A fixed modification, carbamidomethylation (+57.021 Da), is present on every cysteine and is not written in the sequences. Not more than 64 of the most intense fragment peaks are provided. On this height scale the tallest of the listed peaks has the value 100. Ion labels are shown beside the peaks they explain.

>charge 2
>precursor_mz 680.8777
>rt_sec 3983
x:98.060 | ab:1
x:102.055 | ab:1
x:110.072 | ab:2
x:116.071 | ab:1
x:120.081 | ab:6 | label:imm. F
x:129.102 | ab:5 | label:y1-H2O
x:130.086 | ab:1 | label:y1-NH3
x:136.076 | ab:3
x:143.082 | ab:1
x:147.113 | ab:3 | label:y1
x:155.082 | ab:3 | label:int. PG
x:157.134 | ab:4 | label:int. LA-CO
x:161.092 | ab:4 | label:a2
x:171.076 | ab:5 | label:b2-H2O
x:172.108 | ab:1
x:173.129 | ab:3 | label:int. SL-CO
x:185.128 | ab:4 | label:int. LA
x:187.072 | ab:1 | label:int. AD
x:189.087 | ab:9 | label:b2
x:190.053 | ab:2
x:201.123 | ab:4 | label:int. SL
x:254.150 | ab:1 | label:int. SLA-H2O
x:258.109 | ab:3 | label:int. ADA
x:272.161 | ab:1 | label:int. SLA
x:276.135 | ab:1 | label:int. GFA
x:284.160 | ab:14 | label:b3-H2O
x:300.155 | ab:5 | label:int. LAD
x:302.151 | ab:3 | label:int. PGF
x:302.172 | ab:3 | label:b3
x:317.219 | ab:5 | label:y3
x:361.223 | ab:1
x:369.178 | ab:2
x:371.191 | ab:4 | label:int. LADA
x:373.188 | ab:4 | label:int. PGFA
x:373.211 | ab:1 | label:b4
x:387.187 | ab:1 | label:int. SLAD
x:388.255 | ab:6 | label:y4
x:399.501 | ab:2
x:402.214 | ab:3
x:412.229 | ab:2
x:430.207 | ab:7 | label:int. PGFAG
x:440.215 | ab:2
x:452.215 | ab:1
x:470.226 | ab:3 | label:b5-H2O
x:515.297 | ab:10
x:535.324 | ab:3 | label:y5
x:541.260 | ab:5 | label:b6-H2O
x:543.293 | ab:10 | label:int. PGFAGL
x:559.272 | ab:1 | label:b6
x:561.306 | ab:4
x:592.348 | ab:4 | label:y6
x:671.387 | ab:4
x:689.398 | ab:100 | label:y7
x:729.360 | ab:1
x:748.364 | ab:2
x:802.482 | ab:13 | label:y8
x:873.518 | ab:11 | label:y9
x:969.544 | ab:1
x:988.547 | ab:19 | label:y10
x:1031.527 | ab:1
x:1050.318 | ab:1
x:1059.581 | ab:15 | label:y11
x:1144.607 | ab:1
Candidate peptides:
* TSLADAIPGFAGLK: 99%
Modified residues: none
Molecular formula: C62H101N15O19
Share of listed intensity explained: 85%
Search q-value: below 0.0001
Observed mass: 1359.741 Da
Residues the ladder does not order: T1-S2, G12-L13

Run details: Material from Schistosoma mansoni was analysed. The study maps the proteins of the esophagus and gut of adult Schistosoma mansoni to find vaccine candidates targeted by protective immunity. Dissected esophageal fragments and male heads were compared by shotgun proteomics with the posterior third of the male body, used as a reference proteome for relative quantification. The sample was digested using trypsin.